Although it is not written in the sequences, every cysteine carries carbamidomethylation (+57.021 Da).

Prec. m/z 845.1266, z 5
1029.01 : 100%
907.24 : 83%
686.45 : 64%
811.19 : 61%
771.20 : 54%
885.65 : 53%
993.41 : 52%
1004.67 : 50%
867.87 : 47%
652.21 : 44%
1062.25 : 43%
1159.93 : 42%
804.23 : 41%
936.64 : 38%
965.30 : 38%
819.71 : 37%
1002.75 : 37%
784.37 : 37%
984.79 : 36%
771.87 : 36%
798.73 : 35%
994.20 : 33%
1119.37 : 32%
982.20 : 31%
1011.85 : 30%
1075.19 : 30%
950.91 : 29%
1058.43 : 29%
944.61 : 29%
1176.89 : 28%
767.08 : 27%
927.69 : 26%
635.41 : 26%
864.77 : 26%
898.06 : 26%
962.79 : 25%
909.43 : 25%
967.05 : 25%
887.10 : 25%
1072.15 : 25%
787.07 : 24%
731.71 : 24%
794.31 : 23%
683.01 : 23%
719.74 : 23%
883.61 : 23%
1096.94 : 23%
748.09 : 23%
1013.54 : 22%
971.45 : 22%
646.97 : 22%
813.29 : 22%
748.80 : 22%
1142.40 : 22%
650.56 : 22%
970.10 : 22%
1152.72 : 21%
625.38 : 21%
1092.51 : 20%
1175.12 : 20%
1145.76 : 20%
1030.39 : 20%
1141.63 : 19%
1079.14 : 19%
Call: TLDHDRCDQHTDCYSCTANTNDCHWCN[Deamidated]DHCVPR
Confidence: 30%
Precursor neutral mass: 4220.597 Da
Ions assigned: 686.45 = y(16)^3, 748.09 = b(12)^2, 909.43 = b(14)^2, 982.20 = y(23)^3, 1013.54 = b(8), 1029.01 = y(16)^2, 1058.43 = y(8), 1119.37 = b(18)^2

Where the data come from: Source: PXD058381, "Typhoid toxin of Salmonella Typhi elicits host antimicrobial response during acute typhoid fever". The specimen is from Homo sapiens. For digestion, trypsin was used. Mass spectrometer: LTQ Orbitrap Elite. Fragmentation method: CID. Fragment masses are of low resolution, good to about 0.5 m/z.